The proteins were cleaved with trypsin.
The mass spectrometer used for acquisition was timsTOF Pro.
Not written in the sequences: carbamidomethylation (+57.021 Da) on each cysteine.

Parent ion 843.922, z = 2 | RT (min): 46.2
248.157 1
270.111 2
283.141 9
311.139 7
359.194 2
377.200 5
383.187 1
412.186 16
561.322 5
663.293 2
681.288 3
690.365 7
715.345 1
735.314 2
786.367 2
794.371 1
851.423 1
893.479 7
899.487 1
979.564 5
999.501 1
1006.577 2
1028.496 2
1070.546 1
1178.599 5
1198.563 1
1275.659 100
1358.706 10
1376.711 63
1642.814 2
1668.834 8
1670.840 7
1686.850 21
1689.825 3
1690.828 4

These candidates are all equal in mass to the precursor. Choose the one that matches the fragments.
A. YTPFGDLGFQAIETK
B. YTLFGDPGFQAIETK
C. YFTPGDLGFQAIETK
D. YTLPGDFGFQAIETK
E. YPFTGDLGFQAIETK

Option: C; peptide: YFTPGDLGFQAIETK.

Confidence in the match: near certain, 99%
Assignments:
mz,ion
248.157,y2
377.200,y3
561.322,y5
893.479,y8
1178.599,y11
1275.659,y12
1376.711,y13
311.139,b2
412.186,b3
681.288,b6
794.371,b7
359.194,y3-H2O
1358.706,y13-H2O
283.141,a2